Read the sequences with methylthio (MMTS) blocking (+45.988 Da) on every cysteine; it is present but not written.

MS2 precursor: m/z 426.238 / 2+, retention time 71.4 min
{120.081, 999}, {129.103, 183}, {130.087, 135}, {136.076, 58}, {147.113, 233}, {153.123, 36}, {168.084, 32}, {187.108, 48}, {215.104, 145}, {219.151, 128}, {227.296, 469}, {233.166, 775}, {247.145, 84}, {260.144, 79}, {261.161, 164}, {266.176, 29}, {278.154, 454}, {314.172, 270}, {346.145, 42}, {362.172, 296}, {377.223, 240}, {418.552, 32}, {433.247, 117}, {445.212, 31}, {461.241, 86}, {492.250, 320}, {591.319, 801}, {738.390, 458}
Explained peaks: imm(F) at 120.081 | y1-H2O at 129.103 | y1-NH3 at 130.087 | y1 at 147.113 | internal-VD-CO at 187.108 | internal-VD at 215.104 | internal-FV-CO at 219.151 | a2 at 233.166 | internal-FV at 247.145 | y2-H2O at 260.144 | b2 at 261.161 | y2 at 278.154 | internal-VDV at 314.172 | internal-DVM at 346.145 | internal-FVD at 362.172 | y3 at 377.223 | internal-VDVM at 445.212 | internal-FVDV at 461.241 | y4 at 492.250 | y5 at 591.319 | y6 at 738.390
Peptide: LFVDVMK - high
Mods: none; Intensity explained: 89%; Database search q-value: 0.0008; Neutral mass: 850.461 Da; Stretches of unproven order: none

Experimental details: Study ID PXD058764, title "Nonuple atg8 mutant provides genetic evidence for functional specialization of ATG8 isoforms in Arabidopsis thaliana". Sampled organism(s): Arabidopsis thaliana. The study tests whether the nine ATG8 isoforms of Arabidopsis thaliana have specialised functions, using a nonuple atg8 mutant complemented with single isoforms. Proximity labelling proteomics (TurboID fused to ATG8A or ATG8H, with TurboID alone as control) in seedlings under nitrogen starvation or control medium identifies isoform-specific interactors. Seedlings in ½ MS or nitrogen-free ½ MS overnight, 50 µM biotin 1 h; streptavidin pull-down, on-bead trypsin digestion; nanoLC C18 120 min gradient, Orbitrap Exploris 480 DDA with FAIMS (CV −45/−60/−75 V). The protease here was trypsin. Fragmentation by HCD; spectra measured on Orbitrap Exploris 480.